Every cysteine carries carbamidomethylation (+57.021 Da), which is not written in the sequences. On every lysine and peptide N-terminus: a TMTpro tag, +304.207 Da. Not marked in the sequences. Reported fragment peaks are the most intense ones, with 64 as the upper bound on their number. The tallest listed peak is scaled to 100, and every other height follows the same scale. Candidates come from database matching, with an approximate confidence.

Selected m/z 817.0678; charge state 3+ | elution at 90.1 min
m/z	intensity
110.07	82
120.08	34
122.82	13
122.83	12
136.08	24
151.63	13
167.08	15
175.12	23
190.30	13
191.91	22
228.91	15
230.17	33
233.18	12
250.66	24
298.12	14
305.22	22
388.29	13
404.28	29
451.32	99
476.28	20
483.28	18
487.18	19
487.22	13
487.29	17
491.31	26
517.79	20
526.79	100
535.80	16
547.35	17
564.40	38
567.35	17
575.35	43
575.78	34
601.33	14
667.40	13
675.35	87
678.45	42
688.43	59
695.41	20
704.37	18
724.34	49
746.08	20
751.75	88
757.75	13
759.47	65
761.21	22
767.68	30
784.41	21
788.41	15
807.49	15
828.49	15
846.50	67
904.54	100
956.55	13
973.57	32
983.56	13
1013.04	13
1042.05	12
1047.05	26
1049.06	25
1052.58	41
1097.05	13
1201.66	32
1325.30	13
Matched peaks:
y1 451.32
y2 564.40
y3 678.45
y4 807.49
y5 904.54
b2 476.28
b3 575.35
b4 688.43
b5 759.47
b6 846.50
b7 983.56
b8^2+ 575.78
y6-H3PO4 973.57
y6-H3PO4^2+ 487.29
y8-H3PO4 1201.66
y8-H3PO4^2+ 601.33
b6-H2O 828.49
b7-H2O^2+ 483.28
b8-H3PO4 1052.58
b8-H3PO4^2+ 526.79
b11-H3PO4^2+ 724.34
a3 547.35
precursor-H3PO4^3+ 784.41
imm H 110.07
intact tag 305.22
Best hit: GNVLASHS[+79.9663]PMS[+79.9663]PENIK
Match probability: 0.99
Modified residues: phosphorylation on S8 and phosphorylation on S11; Elemental formula: C87[13C]14H169N23[15N]4O36P2S; Precursor mass error: +1.8 ppm; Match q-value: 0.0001; Protein: Dedicator of cytokinesis protein 3 (Dock3, Q8CIQ7); Measured neutral mass: 2448.182 Da; Order not shown by the fragments: G1-N2, P9-S11

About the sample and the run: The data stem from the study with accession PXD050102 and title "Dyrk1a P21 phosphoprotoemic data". This one is from Mus musculus. Conditions of this sample: material: whole brain; time: postnatal day 21; extract: phosphopeptide immunoaffinity enrichment. Proteolysis: trypsin. Mass spectrometer: Orbitrap Fusion. Fragmentation method: HCD.